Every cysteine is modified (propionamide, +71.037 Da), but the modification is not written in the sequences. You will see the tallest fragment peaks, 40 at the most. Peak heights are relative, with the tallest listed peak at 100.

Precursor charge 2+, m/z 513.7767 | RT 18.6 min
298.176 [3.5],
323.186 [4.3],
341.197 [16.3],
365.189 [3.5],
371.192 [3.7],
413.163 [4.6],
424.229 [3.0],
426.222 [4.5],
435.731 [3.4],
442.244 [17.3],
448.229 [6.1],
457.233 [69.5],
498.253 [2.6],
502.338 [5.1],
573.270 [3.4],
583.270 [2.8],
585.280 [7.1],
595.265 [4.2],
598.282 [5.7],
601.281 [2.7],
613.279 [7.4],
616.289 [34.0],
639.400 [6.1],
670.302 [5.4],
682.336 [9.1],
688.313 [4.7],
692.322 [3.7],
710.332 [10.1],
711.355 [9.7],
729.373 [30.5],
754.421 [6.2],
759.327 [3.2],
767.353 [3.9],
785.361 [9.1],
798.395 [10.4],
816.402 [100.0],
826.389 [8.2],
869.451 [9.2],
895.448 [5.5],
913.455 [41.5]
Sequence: IPSLCTHGK
Match probability: 99%
Calculated monoisotopic mass: 1025.5328 Da | Precursor mass error: +5.9 ppm | Intensity explained: 77% | Cleavages seen: 6 of 8 | From protein: Fibrillin-1 (FBN1, P35555) | Precursor neutral mass: 1025.539 Da | Peptide ends: one end was not made by the enzyme | Stretches of unproven order: H7-K9
Explained peaks:
* 298.176 = b3
* 323.186 = y3-H2O
* 341.197 = y3
* 365.189 = y6++
* 413.163 = internal CTH
* 424.229 = y4-H2O
* 442.244 = y4
* 448.229 = y8-H2O++
* 457.233 = y8++
* 573.270 = internal PSLCT
* 598.282 = y5-H2O
* 616.289 = y5
* 710.332 = internal PSLCTH
* 711.355 = y6-H2O
* 729.373 = y6
* 798.395 = y7-H2O
* 816.402 = y7
* 895.448 = y8-H2O
* 913.455 = y8

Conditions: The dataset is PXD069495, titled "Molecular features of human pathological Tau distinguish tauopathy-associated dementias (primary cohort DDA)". Taxon: Homo sapiens. The sample: material: cerebral cortex; clinical group: Alzheimer disease; extract: sarkosyl-insoluble fraction. Proteins were digested with trypsin. For these measurements the instrument was timsTOF Pro.